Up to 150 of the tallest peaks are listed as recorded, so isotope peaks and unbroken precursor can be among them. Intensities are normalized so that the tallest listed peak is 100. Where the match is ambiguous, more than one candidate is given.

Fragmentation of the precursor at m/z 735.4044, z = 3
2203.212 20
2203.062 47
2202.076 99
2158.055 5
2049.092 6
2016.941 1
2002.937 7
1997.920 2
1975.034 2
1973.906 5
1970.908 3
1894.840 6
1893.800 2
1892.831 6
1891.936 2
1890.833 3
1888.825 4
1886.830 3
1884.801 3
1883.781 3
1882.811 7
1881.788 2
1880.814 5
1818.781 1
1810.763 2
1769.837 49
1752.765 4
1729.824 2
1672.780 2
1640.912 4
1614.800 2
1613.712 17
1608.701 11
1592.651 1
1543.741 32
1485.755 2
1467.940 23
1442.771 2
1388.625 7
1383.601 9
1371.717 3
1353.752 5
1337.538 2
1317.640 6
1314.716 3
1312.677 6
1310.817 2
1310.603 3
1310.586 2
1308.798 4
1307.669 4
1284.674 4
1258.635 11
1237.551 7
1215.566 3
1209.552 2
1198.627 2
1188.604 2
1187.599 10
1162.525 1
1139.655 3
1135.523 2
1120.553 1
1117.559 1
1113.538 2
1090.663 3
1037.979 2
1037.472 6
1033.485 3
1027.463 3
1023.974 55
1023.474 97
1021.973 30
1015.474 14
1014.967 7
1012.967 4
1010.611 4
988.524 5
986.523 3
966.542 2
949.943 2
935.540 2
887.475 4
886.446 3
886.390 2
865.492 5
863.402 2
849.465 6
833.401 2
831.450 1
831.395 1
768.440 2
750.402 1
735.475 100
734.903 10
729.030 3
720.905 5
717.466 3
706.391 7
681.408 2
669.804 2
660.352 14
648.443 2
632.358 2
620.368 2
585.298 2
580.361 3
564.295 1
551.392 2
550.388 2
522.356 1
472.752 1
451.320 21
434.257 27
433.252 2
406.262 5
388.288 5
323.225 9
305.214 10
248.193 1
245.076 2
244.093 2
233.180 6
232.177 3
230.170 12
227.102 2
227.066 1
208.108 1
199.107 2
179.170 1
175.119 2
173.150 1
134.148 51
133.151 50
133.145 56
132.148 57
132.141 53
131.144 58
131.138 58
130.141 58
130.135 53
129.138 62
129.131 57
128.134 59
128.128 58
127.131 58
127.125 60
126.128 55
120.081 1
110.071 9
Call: (tmtpro)-GSDSIAYDK(tmtpro)GEK(tmtpro) and a sodium ion in place of a proton (+21.982 Da), position not fixed by the fragments (outside chance, 35%)
Marked peaks:
ion	m/z
tag reporter	129.138
tag reporter	127.125
tag reporter	128.134
tag reporter	131.138
tag reporter	131.144
tag reporter	130.141
tag reporter	128.128
tag reporter	127.131
tag reporter	129.131
tag reporter	132.148
tag reporter	133.145
tag reporter	126.128
tag reporter	130.135
tag reporter	132.141
tag reporter	134.148
tag reporter	133.151
y1	451.320
cleaved tag	305.214
y7^2	720.905
y9	1640.912
y2	580.361
y8-18^2	768.440
b8	1135.523
b3	564.295

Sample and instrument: Sample from Rattus norvegicus. Conditions of this sample: material: hippocampus; time: young adult (8 weeks old at start); tmt mix: ethanol gavage and water gavage rats; fraction: 24. Enzyme: trypsin. The instrument was Q Exactive HF.